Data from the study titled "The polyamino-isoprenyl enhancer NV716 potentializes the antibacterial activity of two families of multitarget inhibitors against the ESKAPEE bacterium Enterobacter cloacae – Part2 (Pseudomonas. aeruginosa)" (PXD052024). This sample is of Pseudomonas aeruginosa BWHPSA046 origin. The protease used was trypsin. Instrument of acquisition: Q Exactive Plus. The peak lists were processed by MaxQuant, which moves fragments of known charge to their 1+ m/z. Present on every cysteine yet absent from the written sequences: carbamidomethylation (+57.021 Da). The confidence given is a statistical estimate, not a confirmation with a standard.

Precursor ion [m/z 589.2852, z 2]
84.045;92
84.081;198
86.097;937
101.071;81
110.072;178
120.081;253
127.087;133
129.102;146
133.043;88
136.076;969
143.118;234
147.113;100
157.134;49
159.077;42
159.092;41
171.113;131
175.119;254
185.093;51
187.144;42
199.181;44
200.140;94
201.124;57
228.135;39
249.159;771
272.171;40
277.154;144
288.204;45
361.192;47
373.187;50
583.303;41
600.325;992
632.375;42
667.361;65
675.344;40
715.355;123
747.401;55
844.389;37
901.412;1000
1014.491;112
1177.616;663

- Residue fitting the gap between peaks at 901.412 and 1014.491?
  The spacing of 113.079 matches leucine or isoleucine (L/I), whose residue mass is 113.084.

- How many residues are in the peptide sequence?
  It has 10 residues.

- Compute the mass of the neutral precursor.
  Applying (m/z − 1.00728) × 2 yields 1176.556 Da.

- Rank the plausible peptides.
  YLGEDPAAWR (firm, 99%)

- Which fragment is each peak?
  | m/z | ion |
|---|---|
| 84.045 | Imm-E-H2O |
| 86.097 | Imm-L/I |
| 136.076 | Imm-Y |
| 143.118 | internal LG-CO |
| 159.092 | Imm-W |
| 171.113 | internal LG |
| 175.119 | y1 |
| 249.159 | a2 |
| 277.154 | b2 |
| 361.192 | y2 |
| 583.303 | y5-NH3 |
| 600.325 | y5 |
| 715.355 | y6 |
| 844.389 | y7 |
| 901.412 | y8 |
| 1014.491 | y9 |

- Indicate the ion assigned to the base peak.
  The peak at m/z 901.412 is y8: the last 8 residues (GEDPAAWR), charge 1+.

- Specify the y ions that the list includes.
  y1, y2, y5, y6, y7, y8 and y9.